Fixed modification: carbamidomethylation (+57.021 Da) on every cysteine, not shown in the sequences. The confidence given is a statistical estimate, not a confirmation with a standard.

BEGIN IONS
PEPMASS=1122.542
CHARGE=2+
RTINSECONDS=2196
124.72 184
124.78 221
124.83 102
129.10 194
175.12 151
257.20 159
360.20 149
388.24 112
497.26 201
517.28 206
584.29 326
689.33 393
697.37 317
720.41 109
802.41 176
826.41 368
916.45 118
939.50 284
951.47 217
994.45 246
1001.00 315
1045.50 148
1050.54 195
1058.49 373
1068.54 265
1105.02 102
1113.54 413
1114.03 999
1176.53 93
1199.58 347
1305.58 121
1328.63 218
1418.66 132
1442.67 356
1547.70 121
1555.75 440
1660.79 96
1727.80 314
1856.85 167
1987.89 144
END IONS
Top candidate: KKMEGDLNEMEIQ(+0.98)LSHANR (near certain, 99%)
Modified residues: deamidation on Q13
Calculated monoisotopic mass: 2243.0675 Da
Explained intensity: 85%
Precursor neutral mass: 2243.069 Da
Annotation: 175.12: y1, 360.20: y3, 497.26: y4, 584.29: y5, 697.37: y6, 826.41: y7, 939.50: y8, 1068.54: y9, 1199.58: y10, 1328.63: y11, 1442.67: y12, 1555.75: y13, 1727.80: y15, 1856.85: y16, 1987.89: y17, 994.45: y17(2+), 1058.49: y18(2+), 257.20: b2, 388.24: b3, 517.28: b4, 689.33: b6, 802.41: b7, 916.45: b8, 1045.50: b9, 1176.53: b10, 1305.58: b11, 1418.66: b12, 1547.70: b13, 1660.79: b14, 1050.54: y9-H2O, 1113.54: precursor-H2O(2+), 1114.03: precursor-NH3(2+)

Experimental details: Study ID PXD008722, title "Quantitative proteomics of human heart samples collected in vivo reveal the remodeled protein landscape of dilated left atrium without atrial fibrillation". The sample was taken from Homo sapiens. Recorded for this sample: material: right atrium biopsy; clinical group: mitral valve regurgitation; fraction: 4. Proteolytic enzyme: trypsin. Acquired on Q Exactive with HCD.